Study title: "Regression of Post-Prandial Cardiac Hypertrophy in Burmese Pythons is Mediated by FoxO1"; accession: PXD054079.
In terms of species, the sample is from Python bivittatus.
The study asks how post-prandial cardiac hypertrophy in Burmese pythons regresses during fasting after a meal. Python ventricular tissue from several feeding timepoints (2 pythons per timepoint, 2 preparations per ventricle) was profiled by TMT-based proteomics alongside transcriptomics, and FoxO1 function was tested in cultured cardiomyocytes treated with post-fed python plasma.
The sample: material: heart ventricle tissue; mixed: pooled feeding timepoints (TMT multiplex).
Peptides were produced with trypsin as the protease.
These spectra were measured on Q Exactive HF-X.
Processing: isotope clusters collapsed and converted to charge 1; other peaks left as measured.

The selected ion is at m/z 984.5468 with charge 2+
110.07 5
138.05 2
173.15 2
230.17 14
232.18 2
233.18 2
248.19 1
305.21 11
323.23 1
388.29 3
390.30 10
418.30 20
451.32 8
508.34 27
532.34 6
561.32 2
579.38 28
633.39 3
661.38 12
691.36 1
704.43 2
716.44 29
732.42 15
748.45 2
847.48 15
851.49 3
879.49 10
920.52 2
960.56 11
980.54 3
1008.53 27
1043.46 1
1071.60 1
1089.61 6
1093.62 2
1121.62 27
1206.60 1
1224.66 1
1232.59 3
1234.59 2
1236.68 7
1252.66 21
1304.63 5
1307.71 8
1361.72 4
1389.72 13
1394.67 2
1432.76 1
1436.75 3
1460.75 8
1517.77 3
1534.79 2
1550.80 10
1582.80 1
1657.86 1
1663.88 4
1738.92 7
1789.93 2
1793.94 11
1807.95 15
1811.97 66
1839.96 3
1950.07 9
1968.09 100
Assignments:
m/z 451.32: y1
m/z 508.34: y2
m/z 579.38: y3
m/z 716.44: y4
m/z 847.48: y5
m/z 960.56: y6
m/z 1089.61: y7
m/z 1236.68: y8
m/z 1307.71: y9
m/z 1436.75: y10
m/z 1550.80: y11
m/z 418.30: b1
m/z 532.34: b2
m/z 661.38: b3
m/z 732.42: b4
m/z 879.49: b5
m/z 1008.53: b6
m/z 1121.62: b7
m/z 1252.66: b8
m/z 1389.72: b9
m/z 1460.75: b10
m/z 1517.77: b11
m/z 1071.60: y7-H2O
m/z 390.30: a1
m/z 633.39: a3
m/z 704.43: a4
m/z 851.49: a5
m/z 980.54: a6
m/z 1093.62: a7
m/z 1224.66: a8
m/z 1361.72: a9
m/z 1432.76: a10
m/z 1968.09: parent
m/z 110.07: H immonium
m/z 305.21: tag ion
Proposed sequence: [+304.2071]-INEAFELMHAGK[+304.2071]
Confidence in the match: high
PTMs: a TMTpro tag on the N-terminus and a TMTpro tag on K12 | Elemental formula: C76[13C]14H144N18[15N]4O24S | Calculated monoisotopic mass: 1967.0796 Da | Precursor mass error: -0.3 ppm | Matched intensity: 73% | Protein: S-(hydroxymethyl)glutathione dehydrogenase (LOC103067637, A0A9F2R4T9) | Precursor neutral mass: 1967.079 Da | Order taken from the database: none